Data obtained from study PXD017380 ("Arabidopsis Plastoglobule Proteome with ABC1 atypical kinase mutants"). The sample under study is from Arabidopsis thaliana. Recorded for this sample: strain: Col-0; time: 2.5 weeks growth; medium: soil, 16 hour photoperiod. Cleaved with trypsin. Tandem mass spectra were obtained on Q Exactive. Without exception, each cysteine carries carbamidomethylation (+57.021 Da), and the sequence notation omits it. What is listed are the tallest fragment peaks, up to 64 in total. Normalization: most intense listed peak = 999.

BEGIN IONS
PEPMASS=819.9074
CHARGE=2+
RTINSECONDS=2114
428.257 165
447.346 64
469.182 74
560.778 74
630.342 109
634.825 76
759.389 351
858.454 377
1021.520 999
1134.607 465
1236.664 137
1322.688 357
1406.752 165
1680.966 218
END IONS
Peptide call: GMQSTIYVEMAPGVR (99%)
Mods: none | Calculated monoisotopic mass: 1637.7905 Da | Explained intensity: 73% | Bond coverage: 6 of 14 | Neutral mass: 1637.800 Da
Peak assignments: y6 at 630.342 | y7 +E at 759.389 | y8 +V at 858.454 | y9 +Y at 1021.520 | y10 +I at 1134.607 | y12 +ST at 1322.688